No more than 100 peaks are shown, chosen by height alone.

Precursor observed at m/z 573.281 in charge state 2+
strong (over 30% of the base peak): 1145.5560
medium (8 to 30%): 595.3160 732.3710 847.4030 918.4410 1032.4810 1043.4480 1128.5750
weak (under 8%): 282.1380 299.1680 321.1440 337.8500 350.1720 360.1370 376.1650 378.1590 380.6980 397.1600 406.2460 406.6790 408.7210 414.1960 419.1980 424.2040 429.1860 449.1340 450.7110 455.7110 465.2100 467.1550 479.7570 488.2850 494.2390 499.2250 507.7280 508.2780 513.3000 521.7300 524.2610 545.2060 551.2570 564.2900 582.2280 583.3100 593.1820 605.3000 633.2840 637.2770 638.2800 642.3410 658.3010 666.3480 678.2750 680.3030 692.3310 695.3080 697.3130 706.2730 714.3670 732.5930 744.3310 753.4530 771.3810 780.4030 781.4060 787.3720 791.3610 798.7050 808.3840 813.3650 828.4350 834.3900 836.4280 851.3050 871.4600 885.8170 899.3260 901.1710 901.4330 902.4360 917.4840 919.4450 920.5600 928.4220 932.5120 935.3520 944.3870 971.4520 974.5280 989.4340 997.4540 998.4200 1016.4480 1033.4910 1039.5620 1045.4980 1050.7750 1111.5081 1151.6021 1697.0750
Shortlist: {"LNADHSGIYR": "very strong, 99%"}
PTMs: none; Elemental formula: C49H76N16O16; Theoretical neutral mass: 1144.5625 Da; Protein match: Aminopeptidase (PDIGIT_LOCUS14916, A0A9W4USV9); Residues: 651-660; Protein's organism: Periconia digitata; Order not shown by the fragments: none
Assigned peaks: b3-NH3 282.1380; b3 299.1680; b4 414.1960; y7²⁺ 424.2040; y8-H2O²⁺ 450.7110; y4 508.2780; b5 551.2570; prec-H2O²⁺ 564.2900; y5 595.3160; b7-NH3 678.2750; b7 695.3080; y6-H2O 714.3670; y6 732.3710; b8-NH3 791.3610; b8 808.3840; y7 847.4030; y8 918.4410; y8 13C 919.4450; b9 971.4520; y9 1032.4810; y9 13C 1033.4910; prec 1145.5560

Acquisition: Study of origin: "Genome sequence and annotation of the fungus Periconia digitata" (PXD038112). Sample source (organism): Periconia digitata. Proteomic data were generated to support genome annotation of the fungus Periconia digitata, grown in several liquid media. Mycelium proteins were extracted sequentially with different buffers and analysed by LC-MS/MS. The proteins underwent trypsin digestion. Data acquired on timsTOF Pro.